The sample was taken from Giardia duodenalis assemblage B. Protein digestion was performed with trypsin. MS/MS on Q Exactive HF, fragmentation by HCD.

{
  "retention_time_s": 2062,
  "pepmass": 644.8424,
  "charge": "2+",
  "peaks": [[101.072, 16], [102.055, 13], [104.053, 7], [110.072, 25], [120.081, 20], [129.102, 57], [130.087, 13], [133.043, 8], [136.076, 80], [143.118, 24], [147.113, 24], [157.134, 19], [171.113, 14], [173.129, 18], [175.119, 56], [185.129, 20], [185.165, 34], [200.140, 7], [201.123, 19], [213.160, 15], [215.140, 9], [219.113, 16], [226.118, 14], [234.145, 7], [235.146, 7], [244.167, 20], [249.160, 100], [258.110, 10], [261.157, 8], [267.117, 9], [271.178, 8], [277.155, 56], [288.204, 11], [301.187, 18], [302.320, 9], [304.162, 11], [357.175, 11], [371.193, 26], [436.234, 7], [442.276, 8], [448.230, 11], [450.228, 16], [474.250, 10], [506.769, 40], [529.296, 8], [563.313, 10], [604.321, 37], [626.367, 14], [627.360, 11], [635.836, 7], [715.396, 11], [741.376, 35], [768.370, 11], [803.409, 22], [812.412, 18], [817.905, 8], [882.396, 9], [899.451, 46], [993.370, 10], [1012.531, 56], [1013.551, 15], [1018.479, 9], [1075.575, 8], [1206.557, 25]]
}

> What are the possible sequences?
YILSAHGVSWR, 99%

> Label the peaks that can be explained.
- 175.119: y1
- 448.230: y3
- 604.321: y5
- 741.376: y6
- 371.193: y6++
- 812.412: y7
- 899.451: y8
- 450.228: y8++
- 1012.531: y9
- 506.769: y9++
- 563.313: y10++
- 277.155: b2
- 249.160: a2
- 635.836: precursor-H2O++
- 173.129: internal LS-CO
- 201.123: internal LS
- 110.072: imm. H
- 136.076: imm. Y

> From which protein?
A-type flavoprotein lateral transfer candidate (QR46_4521, A0A132NN50), residues 208 to 218.

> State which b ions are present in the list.
b2.